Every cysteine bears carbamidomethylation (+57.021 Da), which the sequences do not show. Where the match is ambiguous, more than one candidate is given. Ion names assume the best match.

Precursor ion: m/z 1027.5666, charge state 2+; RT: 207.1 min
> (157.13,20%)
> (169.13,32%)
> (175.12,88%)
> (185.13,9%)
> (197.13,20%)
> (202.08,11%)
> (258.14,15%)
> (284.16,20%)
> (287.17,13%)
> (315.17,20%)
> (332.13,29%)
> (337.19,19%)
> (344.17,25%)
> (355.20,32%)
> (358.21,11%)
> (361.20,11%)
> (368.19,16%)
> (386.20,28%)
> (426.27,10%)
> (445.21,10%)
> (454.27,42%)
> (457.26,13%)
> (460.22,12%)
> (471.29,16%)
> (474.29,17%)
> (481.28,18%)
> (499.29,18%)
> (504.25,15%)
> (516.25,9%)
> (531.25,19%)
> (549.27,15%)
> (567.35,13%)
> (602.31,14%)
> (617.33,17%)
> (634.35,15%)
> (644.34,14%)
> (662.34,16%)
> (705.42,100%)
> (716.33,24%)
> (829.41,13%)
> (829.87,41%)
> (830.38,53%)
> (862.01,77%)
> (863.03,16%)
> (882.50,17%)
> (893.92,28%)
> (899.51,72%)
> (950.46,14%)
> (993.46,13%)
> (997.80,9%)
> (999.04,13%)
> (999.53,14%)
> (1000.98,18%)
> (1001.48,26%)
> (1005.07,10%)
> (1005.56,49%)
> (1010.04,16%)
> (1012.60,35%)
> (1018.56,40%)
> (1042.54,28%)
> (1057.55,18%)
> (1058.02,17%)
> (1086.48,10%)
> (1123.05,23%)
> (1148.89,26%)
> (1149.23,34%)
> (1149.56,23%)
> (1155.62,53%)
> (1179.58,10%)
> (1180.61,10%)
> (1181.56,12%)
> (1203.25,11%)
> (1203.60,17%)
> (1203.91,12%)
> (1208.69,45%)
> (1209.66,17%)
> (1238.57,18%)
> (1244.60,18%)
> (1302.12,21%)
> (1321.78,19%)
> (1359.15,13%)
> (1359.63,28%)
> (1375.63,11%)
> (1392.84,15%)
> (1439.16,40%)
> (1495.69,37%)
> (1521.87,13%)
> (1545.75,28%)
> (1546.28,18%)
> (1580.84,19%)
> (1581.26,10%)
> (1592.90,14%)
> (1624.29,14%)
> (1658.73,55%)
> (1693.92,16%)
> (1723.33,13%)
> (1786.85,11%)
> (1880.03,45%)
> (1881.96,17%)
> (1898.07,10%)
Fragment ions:
y1 175.12
b3 332.13
y2-NH3 344.17
y2 361.20
b4 445.21
y3-NH3 457.26
y3 474.29
b5 516.25
y12²⁺ 705.42
b7 716.33
b8 829.41
y15²⁺ 862.01
y7 899.51
y8 1012.60
precursor-H2O²⁺ 1018.56
b10 1042.54
b11 1155.62
y10-NH3 1208.69
y11-NH3 1321.78
y13-NH3 1521.87
b15 1580.84
y14-NH3 1592.90
b16 1693.92
b17 1880.03
Sequence: AMEIAEALGRIPQTVLWR [0.99]
Elemental formula: C92H152N26O25S; Mass error: +2.1 ppm; Cleavages seen: 11 of 17; Measured neutral mass: 2053.119 Da

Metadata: Sample from Mus musculus. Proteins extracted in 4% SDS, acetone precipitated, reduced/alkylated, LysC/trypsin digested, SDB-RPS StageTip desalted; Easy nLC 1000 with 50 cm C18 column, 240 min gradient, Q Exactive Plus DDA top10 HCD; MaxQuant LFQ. Conditions of this sample: material: primary hepatocytes; genotype: liver-specific Cluh knockout. The enzyme used for digestion was trypsin. Fragmentation technique: HCD.